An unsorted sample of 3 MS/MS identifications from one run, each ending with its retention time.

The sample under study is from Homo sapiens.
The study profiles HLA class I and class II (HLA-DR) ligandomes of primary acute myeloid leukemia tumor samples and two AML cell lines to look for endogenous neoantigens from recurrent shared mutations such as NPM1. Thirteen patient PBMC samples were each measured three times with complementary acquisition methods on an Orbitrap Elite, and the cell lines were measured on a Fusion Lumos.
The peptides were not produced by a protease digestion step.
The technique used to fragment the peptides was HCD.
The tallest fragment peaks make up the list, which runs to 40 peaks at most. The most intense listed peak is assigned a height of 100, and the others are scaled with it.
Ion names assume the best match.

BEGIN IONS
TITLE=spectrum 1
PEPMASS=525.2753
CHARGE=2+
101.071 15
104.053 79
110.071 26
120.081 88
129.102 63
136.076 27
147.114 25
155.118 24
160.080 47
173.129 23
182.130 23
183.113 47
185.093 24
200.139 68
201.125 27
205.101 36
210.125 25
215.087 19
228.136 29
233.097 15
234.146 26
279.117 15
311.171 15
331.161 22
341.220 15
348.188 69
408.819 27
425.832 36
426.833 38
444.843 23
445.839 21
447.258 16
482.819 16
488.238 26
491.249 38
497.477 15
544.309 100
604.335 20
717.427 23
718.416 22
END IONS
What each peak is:
- y1, 147.11
- y2, 234.15
- y3, 348.19
- y4, 447.26
- y5, 544.31
- b2, 228.14
- y1-H2O, 129.10
- y3-NH3, 331.16
- b2-H2O, 210.13
- b4-H2O, 488.24
- a1, 101.07
- a2, 200.14
- internal MF, 279.12
- internal PVN, 311.17
- M immonium, 104.05
- F immonium, 120.08
Assignment: QVMFPVNSK (99%)
RT: 71.5 min

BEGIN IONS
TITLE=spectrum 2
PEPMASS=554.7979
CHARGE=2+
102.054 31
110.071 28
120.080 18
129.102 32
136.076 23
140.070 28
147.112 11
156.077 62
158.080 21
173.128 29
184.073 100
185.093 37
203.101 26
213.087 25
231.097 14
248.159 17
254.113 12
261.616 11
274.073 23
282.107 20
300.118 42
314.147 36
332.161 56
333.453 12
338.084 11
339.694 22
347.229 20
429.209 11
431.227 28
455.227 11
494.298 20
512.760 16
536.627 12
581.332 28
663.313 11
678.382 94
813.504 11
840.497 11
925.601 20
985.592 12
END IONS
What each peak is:
- y1, 147.11
- y2, 248.16
- y3, 347.23
- y4, 494.30
- y5, 581.33
- y6, 678.38
- y6++, 339.69
- b2, 231.10
- y1-H2O, 129.10
- b2-H2O, 213.09
- b3-H2O, 300.12
- a1, 102.05
- a2, 203.10
- internal PSF-H2O, 314.15
- internal PSF, 332.16
- internal PSFV, 431.23
- F immonium, 120.08
Assignment: ETSLPSFVTK (99%)
RT: 93.2 min

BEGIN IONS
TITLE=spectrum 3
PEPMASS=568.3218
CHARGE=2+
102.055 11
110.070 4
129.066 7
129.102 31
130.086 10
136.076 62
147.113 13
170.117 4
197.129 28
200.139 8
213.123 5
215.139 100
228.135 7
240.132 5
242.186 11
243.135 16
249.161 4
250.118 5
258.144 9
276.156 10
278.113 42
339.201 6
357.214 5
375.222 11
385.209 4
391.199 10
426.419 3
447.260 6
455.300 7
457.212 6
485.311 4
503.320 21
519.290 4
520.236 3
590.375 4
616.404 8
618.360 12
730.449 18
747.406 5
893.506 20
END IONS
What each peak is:
- y1, 147.11
- y2, 276.16
- y3, 375.22
- y4, 503.32
- y5, 616.40
- y6, 730.45
- y7, 893.51
- y7++, 447.26
- b2, 243.14
- b4, 520.24
- y1-H2O, 129.10
- y1-NH3, 130.09
- y2-H2O, 258.14
- y3-H2O, 357.21
- y4-H2O, 485.31
- a1, 102.06
- a2, 215.14
- internal NI-CO, 200.14
- internal NI, 228.14
- internal IK, 242.19
- internal YN-CO, 250.12
- internal YN, 278.11
- internal IYN, 391.20
- internal NIKV, 455.30
- internal YNIK, 519.29
- Y immonium, 136.08
Assignment: EIYNIKVEK (99%)
RT: 64.5 min